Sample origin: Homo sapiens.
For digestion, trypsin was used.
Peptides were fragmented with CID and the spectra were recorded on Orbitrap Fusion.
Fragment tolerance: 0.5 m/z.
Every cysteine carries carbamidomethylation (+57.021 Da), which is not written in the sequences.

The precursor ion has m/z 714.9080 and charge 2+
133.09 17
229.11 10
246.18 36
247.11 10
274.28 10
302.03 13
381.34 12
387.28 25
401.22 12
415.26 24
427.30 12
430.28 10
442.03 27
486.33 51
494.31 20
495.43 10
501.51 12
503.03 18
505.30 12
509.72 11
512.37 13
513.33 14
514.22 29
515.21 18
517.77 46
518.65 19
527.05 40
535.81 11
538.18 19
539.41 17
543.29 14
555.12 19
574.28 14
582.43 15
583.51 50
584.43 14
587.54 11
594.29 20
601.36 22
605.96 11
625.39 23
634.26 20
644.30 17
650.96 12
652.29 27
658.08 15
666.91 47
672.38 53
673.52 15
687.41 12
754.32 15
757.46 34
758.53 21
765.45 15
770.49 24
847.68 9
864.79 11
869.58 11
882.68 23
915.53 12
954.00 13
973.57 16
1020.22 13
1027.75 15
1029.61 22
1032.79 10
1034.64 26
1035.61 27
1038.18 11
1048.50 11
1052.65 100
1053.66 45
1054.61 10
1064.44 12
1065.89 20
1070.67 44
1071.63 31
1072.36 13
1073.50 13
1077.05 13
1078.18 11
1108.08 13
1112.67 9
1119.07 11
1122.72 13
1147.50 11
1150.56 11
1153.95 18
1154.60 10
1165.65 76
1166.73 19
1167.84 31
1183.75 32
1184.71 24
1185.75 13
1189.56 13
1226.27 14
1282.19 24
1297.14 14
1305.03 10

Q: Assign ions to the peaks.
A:
133.09 → y1
229.11 → y2-NH3
246.18 → y2
302.03 → b3
387.28 → a4
415.26 → b4
486.33 → a5
514.22 → b5
601.36 → b6
672.38 → b7
673.52 → b7+i
757.46 → y7
758.53 → y7+i
915.53 → y9
1052.65 → b11-H2O
1053.66 → b11-H2O+i
1070.67 → b11
1071.63 → b11+i
1165.65 → b12-H2O
1166.73 → b12-H2O+i
1183.75 → b12
1184.71 → b12+i

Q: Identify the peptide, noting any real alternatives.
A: GPFLVSAPLSTIIN - 99%

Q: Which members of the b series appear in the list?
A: b3, b4, b5, b6, b7, b11 and b12.

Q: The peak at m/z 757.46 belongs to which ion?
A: m/z 757.46: y7, the last 7 residues (PLSTIIN), charge 1+.